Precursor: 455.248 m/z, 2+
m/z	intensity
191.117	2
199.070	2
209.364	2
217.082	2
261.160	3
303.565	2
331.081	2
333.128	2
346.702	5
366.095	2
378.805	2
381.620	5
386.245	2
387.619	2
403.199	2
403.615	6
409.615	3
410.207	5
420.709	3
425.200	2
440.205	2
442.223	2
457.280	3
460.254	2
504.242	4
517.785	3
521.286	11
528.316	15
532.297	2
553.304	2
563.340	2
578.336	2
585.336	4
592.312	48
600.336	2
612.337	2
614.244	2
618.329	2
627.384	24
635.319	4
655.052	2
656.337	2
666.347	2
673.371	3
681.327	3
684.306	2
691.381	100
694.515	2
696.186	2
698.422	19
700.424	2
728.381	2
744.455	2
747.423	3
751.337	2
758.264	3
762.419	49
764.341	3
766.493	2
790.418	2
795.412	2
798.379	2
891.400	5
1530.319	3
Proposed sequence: FAVAM[Oxidation]LNK
Certainty: 0.95
Modifications: oxidation on M5
Formula: C41H68N10O11S
Monoisotopic mass: 908.4790 Da
Share of listed intensity explained: 66%
Cleavages seen: 4 of 7
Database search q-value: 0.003
Measured neutral mass: 908.481 Da
Residues the ladder does not order: A4-L6, N7-K8
Fragment assignments:
* 261.16 = y2
* 592.31 = y5
* 691.38 = y6
* 762.42 = y7
* 457.28 = y4-CH4SO
* 504.24 = y4-NH3
* 528.32 = y5-CH4SO
* 627.38 = y6-CH4SO
* 698.42 = y7-CH4SO
* 585.34 = b6-CH4SO
* 191.12 = a2

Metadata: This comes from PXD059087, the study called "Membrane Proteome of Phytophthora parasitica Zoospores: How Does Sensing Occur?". Species: Phytophthora nicotianae. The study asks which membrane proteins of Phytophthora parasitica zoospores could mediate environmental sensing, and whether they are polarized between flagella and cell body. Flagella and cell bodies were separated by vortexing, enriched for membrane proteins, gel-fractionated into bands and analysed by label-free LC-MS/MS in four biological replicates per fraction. Experimental condition: material: zoospore cell body membrane fraction; time: zoospore stage; medium: V8 liquid medium, then 2% water agar for 7 days, zoospores released in water; extract: membrane-enriched (Mem-PER), SDS-PAGE gel band in-gel tryptic digest. Proteolysis was carried out with trypsin. Recorded on timsTOF Pro.